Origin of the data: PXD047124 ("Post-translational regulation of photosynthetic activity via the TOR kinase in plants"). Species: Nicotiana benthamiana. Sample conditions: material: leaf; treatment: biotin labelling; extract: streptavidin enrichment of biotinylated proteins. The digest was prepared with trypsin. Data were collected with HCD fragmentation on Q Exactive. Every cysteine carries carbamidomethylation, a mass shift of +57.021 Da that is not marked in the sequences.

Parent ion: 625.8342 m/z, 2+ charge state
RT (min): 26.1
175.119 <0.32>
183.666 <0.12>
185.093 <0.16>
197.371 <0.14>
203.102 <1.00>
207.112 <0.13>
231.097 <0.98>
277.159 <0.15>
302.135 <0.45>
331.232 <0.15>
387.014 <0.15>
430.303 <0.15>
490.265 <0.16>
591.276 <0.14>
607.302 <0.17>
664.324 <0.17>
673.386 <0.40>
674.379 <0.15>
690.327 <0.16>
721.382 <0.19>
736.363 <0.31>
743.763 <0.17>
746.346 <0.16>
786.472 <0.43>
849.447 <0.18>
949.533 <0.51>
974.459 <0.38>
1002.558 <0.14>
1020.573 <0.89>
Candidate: TEAYLNEVALK
Match confidence: confident, 99%
Close rivals: none
Modified residues: none
Calculated mass: 1249.6554 Da
Precursor error: -1.3 ppm
Matched intensity: 59%
Bonds covered: 6 of 10
Measured neutral mass: 1249.654 Da
Order not shown by the fragments: T1-E2, N6-E7, A9-K11
Assigned peaks:
m/z 331.232: y_3
m/z 430.303: y_4
m/z 673.386: y_6
m/z 786.472: y_7
m/z 949.533: y_8
m/z 1020.573: y_9
m/z 231.097: b_2
m/z 302.135: b_3
m/z 1002.558: y_9-18
m/z 203.102: a_2